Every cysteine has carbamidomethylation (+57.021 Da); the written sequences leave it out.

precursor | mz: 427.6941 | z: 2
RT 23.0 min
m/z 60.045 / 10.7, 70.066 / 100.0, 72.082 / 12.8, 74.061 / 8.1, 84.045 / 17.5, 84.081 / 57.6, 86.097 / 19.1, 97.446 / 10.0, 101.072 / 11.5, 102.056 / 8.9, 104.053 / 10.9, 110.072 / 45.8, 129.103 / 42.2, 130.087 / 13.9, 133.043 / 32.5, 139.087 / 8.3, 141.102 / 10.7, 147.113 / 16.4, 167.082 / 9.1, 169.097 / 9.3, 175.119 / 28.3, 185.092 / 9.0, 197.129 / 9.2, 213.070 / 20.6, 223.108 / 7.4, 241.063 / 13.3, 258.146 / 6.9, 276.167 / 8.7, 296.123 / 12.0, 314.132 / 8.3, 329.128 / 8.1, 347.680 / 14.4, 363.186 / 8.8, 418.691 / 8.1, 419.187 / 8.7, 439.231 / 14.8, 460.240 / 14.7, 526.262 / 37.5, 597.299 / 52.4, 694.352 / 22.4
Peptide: CPASYTR (very high)
Modified residues: only the fixed ones | Chemical formula: C35H55N11O12S | Calculated mass: 853.3752 Da | Precursor mass error: -1.9 ppm | Backbone bonds with an ion: 6 of 6 | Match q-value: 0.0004
Assignments: 60.045 is Imm-S | 70.066 is Imm-P | 74.061 is Imm-T | 133.043 is a1 | 141.102 is internal PA-CO | 169.097 is internal PA | 175.119 is y1 | 276.167 is y2 | 329.128 is b3 | 347.680 is y6 2+ | 418.691 is p-H2O 2+ | 439.231 is y3 | 526.262 is y4 | 597.299 is y5 | 694.352 is y6

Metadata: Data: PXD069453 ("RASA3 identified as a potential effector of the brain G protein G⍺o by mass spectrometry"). Sample from Mus musculus. The digest was prepared with trypsin. Which instrument and fragmentation? Q Exactive Plus and HCD.